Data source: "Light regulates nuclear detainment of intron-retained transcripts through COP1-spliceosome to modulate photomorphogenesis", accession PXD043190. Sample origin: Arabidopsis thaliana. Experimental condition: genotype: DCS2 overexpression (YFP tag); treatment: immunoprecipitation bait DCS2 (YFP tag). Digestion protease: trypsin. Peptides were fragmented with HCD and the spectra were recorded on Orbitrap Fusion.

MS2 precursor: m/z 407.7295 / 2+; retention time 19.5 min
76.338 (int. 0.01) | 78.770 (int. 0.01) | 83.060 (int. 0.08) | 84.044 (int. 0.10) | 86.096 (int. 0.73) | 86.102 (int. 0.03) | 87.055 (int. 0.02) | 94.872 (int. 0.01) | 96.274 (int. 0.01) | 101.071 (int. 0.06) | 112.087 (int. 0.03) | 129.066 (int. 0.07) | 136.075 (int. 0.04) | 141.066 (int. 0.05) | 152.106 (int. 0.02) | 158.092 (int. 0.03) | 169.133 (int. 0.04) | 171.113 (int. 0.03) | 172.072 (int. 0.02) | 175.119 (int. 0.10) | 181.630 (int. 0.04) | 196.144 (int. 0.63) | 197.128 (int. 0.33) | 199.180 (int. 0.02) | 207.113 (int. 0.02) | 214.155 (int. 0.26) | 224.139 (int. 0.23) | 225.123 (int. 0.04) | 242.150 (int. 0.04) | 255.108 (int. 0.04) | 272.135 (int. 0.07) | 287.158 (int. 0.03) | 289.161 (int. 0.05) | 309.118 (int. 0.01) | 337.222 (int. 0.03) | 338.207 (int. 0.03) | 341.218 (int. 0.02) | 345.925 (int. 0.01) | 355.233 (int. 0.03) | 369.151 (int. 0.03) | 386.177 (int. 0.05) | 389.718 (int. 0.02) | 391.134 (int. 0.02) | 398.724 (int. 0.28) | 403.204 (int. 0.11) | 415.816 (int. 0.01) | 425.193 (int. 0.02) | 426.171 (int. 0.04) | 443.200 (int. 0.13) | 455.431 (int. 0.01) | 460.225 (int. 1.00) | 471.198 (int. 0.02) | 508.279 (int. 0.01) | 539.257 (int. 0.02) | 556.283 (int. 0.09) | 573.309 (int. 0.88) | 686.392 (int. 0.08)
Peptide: QLLNGNR
Confidence in the match: 65%
Other contenders: LQLNGNR, 5%
Annotation (best match):
* 84.044 = imm Q-NH3
* 86.096 = imm L/I
* 87.055 = imm N
* 101.071 = a1
* 112.087 = imm R-NH3
* 158.092 = y1-NH3
* 172.072 = internal-NG
* 175.119 = y1
* 214.155 = a2
* 224.139 = b2-H2O
* 225.123 = b2-NH3
* 242.150 = b2
* 272.135 = y2-NH3
* 287.158 = y5^2+
* 289.161 = y2
* 337.222 = b3-H2O
* 338.207 = b3-NH3
* 341.218 = internal-LLN
* 355.233 = b3
* 398.724 = precursor-H2O^2+
* 443.200 = y4-NH3
* 460.225 = y4
* 556.283 = y5-NH3
* 573.309 = y5
* 686.392 = y6